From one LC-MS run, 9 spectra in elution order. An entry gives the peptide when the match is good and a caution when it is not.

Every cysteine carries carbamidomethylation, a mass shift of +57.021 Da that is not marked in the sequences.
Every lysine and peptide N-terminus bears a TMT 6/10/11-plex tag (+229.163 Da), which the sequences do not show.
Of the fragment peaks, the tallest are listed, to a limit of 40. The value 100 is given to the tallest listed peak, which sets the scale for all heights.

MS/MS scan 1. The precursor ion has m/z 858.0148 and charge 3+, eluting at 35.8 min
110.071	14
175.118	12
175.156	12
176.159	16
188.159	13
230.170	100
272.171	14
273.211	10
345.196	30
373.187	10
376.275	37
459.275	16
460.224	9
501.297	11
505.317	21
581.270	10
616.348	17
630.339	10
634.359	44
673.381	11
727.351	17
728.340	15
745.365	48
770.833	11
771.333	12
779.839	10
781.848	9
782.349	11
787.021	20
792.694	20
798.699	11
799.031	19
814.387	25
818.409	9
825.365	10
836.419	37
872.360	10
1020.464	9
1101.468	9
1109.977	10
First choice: DREDS(+79.97)PERCSDS(+79.97)DEEK - 90% / DREDS(+79.97)PERCS(+79.97)DSDEEK - 10%
Too few site-determining ions to place the modification firmly.
Formula: C89[13C]8H158N26[15N]2O47P2S
Organism: Homo sapiens
Marked peaks (top candidate):
376.275,y1+
505.317,y2+
634.359,y3+
345.196,b1+
501.297,b2+
630.339,b3+
745.365,b4+
373.187,b4++
616.348,y3-H2O+
818.409,y5-H3PO4+
1020.464,y7-H3PO4+
781.848,y11-H3PO4++
727.351,b4-H2O+
728.340,b4-NH3+
814.387,b5-H3PO4+
779.839,b11-H3PO4++
230.170,tag ion
782.349,y11-H3PO4++ 13C

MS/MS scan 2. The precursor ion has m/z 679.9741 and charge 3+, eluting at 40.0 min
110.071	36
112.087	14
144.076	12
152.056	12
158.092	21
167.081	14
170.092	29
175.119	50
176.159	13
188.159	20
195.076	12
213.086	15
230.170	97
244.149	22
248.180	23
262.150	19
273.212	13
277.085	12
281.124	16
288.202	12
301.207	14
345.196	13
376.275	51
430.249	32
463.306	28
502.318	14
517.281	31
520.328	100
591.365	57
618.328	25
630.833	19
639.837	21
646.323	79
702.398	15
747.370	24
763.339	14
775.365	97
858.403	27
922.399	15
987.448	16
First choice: AESEEM(+15.99)ET(+79.97)SQAGSK - 60% / AESEEM(+15.99)ETS(+79.97)QAGSK - 40%
Too few site-determining ions to place the modification firmly.
Organism: Homo sapiens
Marked peaks (top candidate):
376.275,y1+
463.306,y2+
520.328,y3+
591.365,y4+
301.207,b1+
430.249,b2+
517.281,b3+
646.323,b4+
775.365,b5+
922.399,b6+
502.318,y3-H2O+
702.398,y5-NH3+
858.403,b6-CH4SO+
987.448,b7-CH4SO+
273.212,a1+
618.328,a4+
747.370,a5+
277.085,internal-EM(+15.99)
230.170,tag ion

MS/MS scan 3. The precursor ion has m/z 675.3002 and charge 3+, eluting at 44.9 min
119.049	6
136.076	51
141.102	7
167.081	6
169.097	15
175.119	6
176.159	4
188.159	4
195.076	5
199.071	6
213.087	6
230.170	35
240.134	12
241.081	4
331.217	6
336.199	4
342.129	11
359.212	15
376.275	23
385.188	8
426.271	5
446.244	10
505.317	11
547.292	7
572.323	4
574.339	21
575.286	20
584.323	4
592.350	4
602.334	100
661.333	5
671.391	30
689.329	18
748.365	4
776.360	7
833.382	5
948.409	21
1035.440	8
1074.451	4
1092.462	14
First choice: ESENSGDSGYPS(+79.97)EK - 99%
Formula: C75[13C]8H129N18[15N]2O36P
Organism: Homo sapiens
Marked peaks:
376.275,y1+
505.317,y2+
385.188,y4++
359.212,b1+
446.244,b2+
575.286,b3+
689.329,b4+
776.360,b5+
833.382,b6+
948.409,b7+
1035.440,b8+
1092.462,b9+
574.339,y3-H3PO4+
671.391,y4-H3PO4+
336.199,y4-H3PO4++
1074.451,b9-H2O+
331.217,a1+
547.292,a3+
661.333,a4+
748.365,a5+
136.076,imm. Y
230.170,tag ion

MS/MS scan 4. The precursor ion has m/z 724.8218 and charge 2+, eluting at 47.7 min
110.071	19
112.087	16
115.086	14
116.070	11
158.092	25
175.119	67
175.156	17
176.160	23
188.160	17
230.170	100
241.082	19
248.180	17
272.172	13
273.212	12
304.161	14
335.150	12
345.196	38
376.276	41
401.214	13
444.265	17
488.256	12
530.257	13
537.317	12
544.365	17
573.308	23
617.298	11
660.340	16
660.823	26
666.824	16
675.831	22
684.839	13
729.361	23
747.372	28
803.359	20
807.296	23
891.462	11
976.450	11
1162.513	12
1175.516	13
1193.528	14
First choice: DVESSLS(+79.97)SCR - 45% / DVESSLSS(+79.97)CR - 45% / DVESS(+79.97)LSSCR - 5%
Too few site-determining ions to place the modification firmly.
Organism: Homo sapiens
Marked peaks (top candidate):
175.119,y1+
335.150,y2+
345.196,b1+
444.265,b2+
573.308,b3+
660.340,b4+
747.372,b5+
158.092,y1-NH3+
729.361,b5-H2O+
675.831,precursor-H3PO4++
112.087,imm. R-NH3
230.170,tag ion

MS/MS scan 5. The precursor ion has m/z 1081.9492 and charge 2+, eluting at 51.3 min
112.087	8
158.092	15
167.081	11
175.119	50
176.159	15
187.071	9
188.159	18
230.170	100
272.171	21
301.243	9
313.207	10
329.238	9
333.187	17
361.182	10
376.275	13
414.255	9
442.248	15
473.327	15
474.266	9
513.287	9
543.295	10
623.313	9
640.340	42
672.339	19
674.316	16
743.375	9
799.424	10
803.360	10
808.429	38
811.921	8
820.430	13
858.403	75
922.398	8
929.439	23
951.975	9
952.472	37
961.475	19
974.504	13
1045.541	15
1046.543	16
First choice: M(+15.99)ETEADAPS(+79.97)PAPS(+79.97)LGER - 85%
Formula: C80[13C]4H138N21[15N]O38P2S
Organism: Homo sapiens
Marked peaks:
175.119,y1+
361.182,y3+
474.266,y4+
922.398,b6+
158.092,y1-NH3+
543.295,y5-H3PO4+
640.340,y6-H3PO4+
808.429,y8-H3PO4+
442.248,b2-CH4SO+
672.339,b4-CH4SO+
743.375,b5-CH4SO+
858.403,b6-CH4SO+
929.439,b7-CH4SO+
112.087,imm. R-NH3
230.170,tag ion

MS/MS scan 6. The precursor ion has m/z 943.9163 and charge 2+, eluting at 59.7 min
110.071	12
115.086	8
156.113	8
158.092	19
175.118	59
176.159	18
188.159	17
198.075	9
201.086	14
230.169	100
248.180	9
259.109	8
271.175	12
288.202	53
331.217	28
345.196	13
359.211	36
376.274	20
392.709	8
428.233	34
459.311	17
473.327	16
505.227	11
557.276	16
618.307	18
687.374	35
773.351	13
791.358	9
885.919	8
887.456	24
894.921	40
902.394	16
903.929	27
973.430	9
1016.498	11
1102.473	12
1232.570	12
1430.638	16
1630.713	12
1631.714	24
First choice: ES(+79.97)ESEEAEAGAAELR - 98%
Formula: C70[13C]4H121N19[15N]O35P
Organism: Homo sapiens
Marked peaks:
175.118,y1+
288.202,y2+
687.374,y7+
887.456,y9+
1016.498,y10+
1232.570,y12+
359.211,b1+
158.092,y1-NH3+
271.175,y2-NH3+
1430.638,y14-H3PO4+
428.233,b2-H3PO4+
557.276,b3-H3PO4+
773.351,b5-H3PO4+
902.394,b6-H3PO4+
973.430,b7-H3PO4+
1102.473,b8-H3PO4+
331.217,a1+
894.921,precursor-H3PO4++
201.086,internal-EA
230.169,tag ion

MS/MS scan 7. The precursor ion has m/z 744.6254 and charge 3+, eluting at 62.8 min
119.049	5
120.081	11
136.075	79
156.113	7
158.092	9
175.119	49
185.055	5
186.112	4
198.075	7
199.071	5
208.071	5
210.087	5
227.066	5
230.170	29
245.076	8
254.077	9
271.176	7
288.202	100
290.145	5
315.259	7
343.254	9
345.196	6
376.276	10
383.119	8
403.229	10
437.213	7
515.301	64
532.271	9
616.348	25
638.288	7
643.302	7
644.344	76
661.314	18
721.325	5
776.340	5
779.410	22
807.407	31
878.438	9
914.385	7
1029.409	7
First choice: IGDEYAEDS(+79.97)S(+79.97)DEEDIR - 90%
Formula: C82[13C]4H133N20[15N]O44P2
Organism: Homo sapiens
Marked peaks:
175.119,y1+
288.202,y2+
403.229,y3+
532.271,y4+
661.314,y5+
776.340,y6+
343.254,b1+
515.301,b3+
644.344,b4+
807.407,b5+
878.438,b6+
158.092,y1-NH3+
271.176,y2-NH3+
643.302,y5-H2O+
315.259,a1+
616.348,a4+
779.410,a5+
227.066,internal-DE-H2O
245.076,internal-DE
136.075,imm. Y
230.170,tag ion

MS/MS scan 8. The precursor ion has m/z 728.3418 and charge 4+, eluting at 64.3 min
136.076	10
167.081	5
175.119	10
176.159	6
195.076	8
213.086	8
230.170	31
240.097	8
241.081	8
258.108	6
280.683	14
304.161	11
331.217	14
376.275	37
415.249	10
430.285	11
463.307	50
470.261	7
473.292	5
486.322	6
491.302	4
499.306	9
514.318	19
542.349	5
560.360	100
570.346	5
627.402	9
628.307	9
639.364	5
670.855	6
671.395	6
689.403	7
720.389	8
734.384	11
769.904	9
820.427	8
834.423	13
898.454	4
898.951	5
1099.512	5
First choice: TVS(+79.97)AS(+79.97)ESEDRLVAEQETEPSK - 30% / TVS(+79.97)ASES(+79.97)EDRLVAEQETEPSK - 30% / TVS(+79.97)ASESEDRLVAEQET(+79.97)EPSK - 20%
Too few site-determining ions to place the modification firmly.
Organism: Homo sapiens
Marked peaks (top candidate):
376.275,y1+
463.307,y2+
560.360,y3+
280.683,y3++
689.403,y4+
331.217,b1+
430.285,b2+
542.349,y3-H2O+
671.395,y4-H2O+
499.306,b3-H3PO4+
570.346,b4-H3PO4+
240.097,internal-EQ-H2O
258.108,internal-EQ
230.170,tag ion

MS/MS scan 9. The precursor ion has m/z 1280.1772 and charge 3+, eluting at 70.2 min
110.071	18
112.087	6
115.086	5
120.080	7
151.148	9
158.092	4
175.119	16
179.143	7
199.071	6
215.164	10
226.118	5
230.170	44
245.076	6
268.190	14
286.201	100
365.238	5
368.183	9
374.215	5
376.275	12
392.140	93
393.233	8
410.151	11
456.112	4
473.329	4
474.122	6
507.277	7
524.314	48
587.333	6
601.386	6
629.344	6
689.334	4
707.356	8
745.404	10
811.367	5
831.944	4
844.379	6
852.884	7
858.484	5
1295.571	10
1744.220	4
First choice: YNAES(+79.97)TERESQDT(+79.97)VAENDDGGFSEEWEAQR - 30% / YNAEST(+79.97)ERESQDT(+79.97)VAENDDGGFSEEWEAQR - 15% / YNAESTERES(+79.97)QDT(+79.97)VAENDDGGFSEEWEAQR - 15% / YNAES(+79.97)TERESQDTVAENDDGGFS(+79.97)EEWEAQR - 10%
Too few site-determining ions to place the modification firmly.
Marked peaks (top candidate):
175.119,y1+
374.215,y3+
689.334,y5+
1295.571,y11+
393.233,b1+
507.277,b2+
707.356,b4+
158.092,y1-NH3+
811.367,b12-H3PO4++
365.238,a1+
112.087,imm. R-NH3
120.080,imm. F
230.170,tag ion

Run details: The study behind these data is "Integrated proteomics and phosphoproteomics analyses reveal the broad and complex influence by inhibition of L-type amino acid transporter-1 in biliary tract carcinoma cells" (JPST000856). Organism of origin: Homo sapiens. The sample: strain: KKU-100; material: biliary tract cancer cells; extract: IMAC phosphopeptide enrichment. The digesting enzyme was trypsin. Instrument = Q Exactive.